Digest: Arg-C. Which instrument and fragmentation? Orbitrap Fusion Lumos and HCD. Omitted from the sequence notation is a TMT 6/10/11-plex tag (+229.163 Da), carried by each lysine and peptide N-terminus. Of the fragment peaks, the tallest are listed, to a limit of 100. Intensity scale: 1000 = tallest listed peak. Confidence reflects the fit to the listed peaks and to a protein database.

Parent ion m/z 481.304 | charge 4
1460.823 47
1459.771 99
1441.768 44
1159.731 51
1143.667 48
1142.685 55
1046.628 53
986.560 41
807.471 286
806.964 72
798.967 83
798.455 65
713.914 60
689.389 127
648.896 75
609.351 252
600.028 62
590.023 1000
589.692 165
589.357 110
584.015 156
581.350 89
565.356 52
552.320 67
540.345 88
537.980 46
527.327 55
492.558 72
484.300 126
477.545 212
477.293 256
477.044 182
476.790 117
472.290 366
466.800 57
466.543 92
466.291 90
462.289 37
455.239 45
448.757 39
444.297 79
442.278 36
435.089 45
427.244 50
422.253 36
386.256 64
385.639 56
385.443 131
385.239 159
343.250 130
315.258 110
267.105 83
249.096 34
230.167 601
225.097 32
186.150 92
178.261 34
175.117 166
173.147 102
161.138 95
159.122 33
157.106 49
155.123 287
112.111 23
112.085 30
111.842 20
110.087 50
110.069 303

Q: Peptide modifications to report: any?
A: No modification to report.

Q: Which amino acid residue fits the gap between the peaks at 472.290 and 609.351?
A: Taking the difference yields 137.061, in agreement with histidine (H), residue mass 137.059.

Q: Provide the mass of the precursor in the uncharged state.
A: Mass (neutral) 1921.187 Da, computed as (m/z − 1.00728) × 4.

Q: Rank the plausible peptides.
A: IEHIKHSKSR
Chance of being right: 95%

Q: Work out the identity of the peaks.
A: 230.167 [whole tag], 472.290 [b2], 110.069 [imm(H)], 477.293 [precursor-NH3 4+ iso1], 609.351 [b3], 477.545 [precursor-NH3 4+ iso2], 477.044 [precursor-NH3 4+], 175.117 [y1], 343.250 [b1], 484.300 [y8 3+], 476.790 [precursor-H2O 4+], 315.258 [a1], 581.350 [a3], 540.345 [b5 2+], 444.297 [a2], 648.896 [y7-NH3 2+], 157.106 [y1-H2O], 422.253 [y5 2+], 112.085 [imm(R-NH3)]